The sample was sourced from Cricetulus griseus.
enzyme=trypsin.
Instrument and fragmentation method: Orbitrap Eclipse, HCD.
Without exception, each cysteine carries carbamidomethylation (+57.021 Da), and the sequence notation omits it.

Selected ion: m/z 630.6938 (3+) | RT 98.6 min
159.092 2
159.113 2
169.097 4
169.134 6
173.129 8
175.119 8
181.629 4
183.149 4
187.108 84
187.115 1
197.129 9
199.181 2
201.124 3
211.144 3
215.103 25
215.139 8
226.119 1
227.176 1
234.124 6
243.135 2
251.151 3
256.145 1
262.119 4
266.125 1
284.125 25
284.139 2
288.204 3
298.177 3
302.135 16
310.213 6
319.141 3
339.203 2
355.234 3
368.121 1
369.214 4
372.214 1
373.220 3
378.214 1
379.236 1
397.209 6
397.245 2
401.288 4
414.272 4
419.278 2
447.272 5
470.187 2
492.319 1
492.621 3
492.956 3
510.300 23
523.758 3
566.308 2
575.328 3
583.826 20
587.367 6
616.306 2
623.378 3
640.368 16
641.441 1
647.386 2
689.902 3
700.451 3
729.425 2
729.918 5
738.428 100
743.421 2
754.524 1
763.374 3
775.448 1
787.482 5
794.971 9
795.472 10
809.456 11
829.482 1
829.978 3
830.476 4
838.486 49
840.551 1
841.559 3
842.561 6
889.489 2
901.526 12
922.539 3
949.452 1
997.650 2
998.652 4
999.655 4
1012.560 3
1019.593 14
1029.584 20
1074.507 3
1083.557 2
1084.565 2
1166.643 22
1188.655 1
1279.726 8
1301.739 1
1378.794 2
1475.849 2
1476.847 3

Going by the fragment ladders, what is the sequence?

The neutral mass calculated from the precursor m/z 630.6938 and charge 3+ is 1889.060 Da.

The y series goes from the C-terminus, and its starting value is water plus a proton (19.018):
y1 175.119: +156.101 = R
y2 288.204: +113.085 = L/I
y3 401.288: +113.084 = L/I
y4 587.367: +186.079 = W
y5 700.451: +113.084 = L/I
y6 787.482: +87.031 = S
y7 901.526: +114.044 = N
y8 1029.584: +128.058 = Q
y9 1166.643: +137.059 = H
y10 1279.726: +113.083 = L/I
y11 1378.794: +99.068 = V
y12 1475.849: +97.055 = P
What remains between the final y ion and the whole peptide (MH+)? 414.22 = an open gap

For the b series, read from the N-terminus and start from a proton (1.007):
b2 215.103: +214.096 = possibly D + V (order not shown)
b3 302.135: +87.032 = S

Joining the ladders at b 302.135 and y 1475.849: 113.09 = L/I

That gives <214.096>SLPVLHQNSLWLLR; these steps do not settle the rest. L is written for L/I.

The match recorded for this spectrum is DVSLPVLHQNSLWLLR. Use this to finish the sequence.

- DV: calculated 214.095, observed 214.096
Whole peptide: calculated 1889.052 Da, measured 1889.060.

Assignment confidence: almost certain, 99%
Assigned peaks:
mz,ion
159.092,imm W
169.134,internal PV-CO
173.129,internal SL-CO
175.119,y1
183.149,internal LP-CO
187.108,a2
197.129,internal PV
199.181,internal LL-CO
201.124,internal SL
211.144,internal LP
215.103,b2
227.176,internal LL
251.151,internal LH
266.125,internal HQ
284.125,b3-H2O
288.204,y2
298.177,internal SLP
302.135,b3
310.213,internal LPV
397.209,b4-H2O
397.245,internal VSLP
401.288,y3
447.272,internal PVLH
575.328,internal PVLHQ
583.826,y9 2+
587.367,y4
640.368,y10 2+
689.902,y11 2+
700.451,y5
729.425,y12-H2O 2+
729.918,y12-NH3 2+
738.428,y12 2+
787.482,y6
794.971,y13 2+
795.472,y13 2+ isotope
829.482,y14-H2O 2+
829.978,y14-NH3 2+
830.476,y14-NH3 2+ isotope
838.486,y14 2+
901.526,y7
1012.560,y8-NH3
1029.584,y8
1166.643,y9
1279.726,y10
1378.794,y11
1475.849,y12
1476.847,y12 isotope